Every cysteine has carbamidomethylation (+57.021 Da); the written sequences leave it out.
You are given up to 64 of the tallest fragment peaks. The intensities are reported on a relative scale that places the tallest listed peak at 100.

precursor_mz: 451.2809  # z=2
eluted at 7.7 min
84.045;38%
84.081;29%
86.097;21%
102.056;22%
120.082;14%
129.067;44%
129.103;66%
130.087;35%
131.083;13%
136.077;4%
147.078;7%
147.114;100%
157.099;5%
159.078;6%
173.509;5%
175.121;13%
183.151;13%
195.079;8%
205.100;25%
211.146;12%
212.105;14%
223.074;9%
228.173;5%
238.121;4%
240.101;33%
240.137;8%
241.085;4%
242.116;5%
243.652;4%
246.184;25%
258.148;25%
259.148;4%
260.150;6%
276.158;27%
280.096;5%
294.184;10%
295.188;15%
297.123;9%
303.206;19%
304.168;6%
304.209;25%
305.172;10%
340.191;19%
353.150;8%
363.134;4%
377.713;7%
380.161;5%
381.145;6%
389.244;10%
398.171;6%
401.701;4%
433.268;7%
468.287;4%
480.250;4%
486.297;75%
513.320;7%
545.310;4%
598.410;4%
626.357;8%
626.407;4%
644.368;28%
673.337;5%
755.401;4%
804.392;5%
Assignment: DLRKIEK (prob. 40%); RIATAIEK (prob. 10%); something unlisted (prob. 50%)
Observed mass: 900.547 Da
Peak labels under the best match: imm. E-H2O (84.045) | imm. K-NH3 (84.081) | imm. L/I (86.097) | imm. E (102.056) | y1-H2O (129.103) | y1-NH3 (130.087) | y1 (147.114) | y2-H2O (258.148) | y2 (276.158) | y3 (389.244) | b4 (513.320) | a5 (598.410) | b5 (626.407)

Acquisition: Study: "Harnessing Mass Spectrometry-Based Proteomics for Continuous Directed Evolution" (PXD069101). Taxonomy: Saccharomyces cerevisiae. Conditions of this sample: method: nano C18 LC, Orbitrap Fusion DDA, label-free. Enzymatic digestion was performed using trypsin. The data were collected using HCD fragmentation.